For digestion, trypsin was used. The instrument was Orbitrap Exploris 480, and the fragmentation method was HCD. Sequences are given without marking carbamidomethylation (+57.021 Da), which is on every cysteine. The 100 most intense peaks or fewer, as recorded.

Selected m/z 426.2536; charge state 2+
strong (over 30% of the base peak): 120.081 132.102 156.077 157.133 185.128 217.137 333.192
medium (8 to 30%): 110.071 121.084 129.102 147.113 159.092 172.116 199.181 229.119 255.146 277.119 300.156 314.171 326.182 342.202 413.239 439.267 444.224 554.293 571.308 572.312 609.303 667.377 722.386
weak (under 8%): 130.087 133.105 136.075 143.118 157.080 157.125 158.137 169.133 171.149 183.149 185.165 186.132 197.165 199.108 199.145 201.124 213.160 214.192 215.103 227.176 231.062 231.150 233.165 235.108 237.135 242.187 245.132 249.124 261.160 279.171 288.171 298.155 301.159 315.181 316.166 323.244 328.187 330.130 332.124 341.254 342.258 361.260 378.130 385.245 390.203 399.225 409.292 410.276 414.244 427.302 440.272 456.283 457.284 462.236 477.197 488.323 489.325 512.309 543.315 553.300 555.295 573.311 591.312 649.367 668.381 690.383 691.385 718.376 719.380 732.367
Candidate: ALLDLAVH (prob. 0.99)
PTMs: none | Elemental formula: C39H66N10O11 | Precursor error: +1.6 ppm | Share of listed intensity explained: 40% | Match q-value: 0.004 | Measured neutral mass: 850.493 Da | Order taken from the database: A1-L2
Interpreted peaks:
a2 157.133
y1 156.077
b2 185.128
y6 667.377
y5 554.293
y2 255.146
imm(H) 110.071
int. DLA 300.156
b4 413.239
int. LLD 342.202
y4 439.267
y3 326.182
y5 13C 555.295
a2 13C 158.137
int. DLAV 399.225
y6 13C 668.381
y1 13C 157.080
y2-H2O 237.135
b2 13C 186.132
int. DLA 13C 301.159
b4 13C 414.244
y4 13C 440.272
a4 385.245
y6-H2O 649.367